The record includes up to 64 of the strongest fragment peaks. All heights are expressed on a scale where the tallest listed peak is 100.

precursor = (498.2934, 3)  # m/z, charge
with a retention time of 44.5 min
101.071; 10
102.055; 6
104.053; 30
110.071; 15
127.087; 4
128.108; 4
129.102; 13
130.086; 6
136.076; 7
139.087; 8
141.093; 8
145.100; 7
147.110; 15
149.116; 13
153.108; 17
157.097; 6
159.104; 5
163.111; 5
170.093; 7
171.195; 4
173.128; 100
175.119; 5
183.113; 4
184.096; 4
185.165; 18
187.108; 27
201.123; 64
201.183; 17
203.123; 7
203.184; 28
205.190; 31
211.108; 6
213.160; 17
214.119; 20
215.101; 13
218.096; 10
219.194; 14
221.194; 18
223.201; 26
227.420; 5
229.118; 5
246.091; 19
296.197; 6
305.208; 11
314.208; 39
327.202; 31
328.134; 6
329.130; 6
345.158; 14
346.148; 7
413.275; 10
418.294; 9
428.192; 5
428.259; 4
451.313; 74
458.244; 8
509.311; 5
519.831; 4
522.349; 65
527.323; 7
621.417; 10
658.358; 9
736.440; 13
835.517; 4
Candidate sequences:
1) TVIVNMVDVAK[iTRAQ8plex] (confident)
Monoisotopic mass: 1491.8638 Da | Mass error: -3.6 ppm | Backbone bonds with an ion: 9 of 10 | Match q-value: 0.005 | Measured neutral mass: 1491.858 Da
Matched peaks: 173.13 a2, 451.31 y1, 522.35 y2, 201.12 b2, 314.21 b3, 327.20 int. IVN, 104.05 immonium M, 187.11 int. VD-CO, 214.12 int. VN, 246.09 int. NM, 185.17 int. VI-CO, 213.16 int. VI, 345.16 int. VNM, 215.10 int. VD, 736.44 y4, 218.10 int. NM-CO, 413.28 b4, 621.42 y3, 658.36 b6, 458.24 int. IVNM, 527.32 b5, 296.20 b3-H2O, 509.31 b5-H2O, 835.52 y5, 183.11 b2-H2O

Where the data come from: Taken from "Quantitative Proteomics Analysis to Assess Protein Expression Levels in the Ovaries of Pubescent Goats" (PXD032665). Sample from Capra hircus. The proteins were cleaved with trypsin. Data acquired on Q Exactive HF.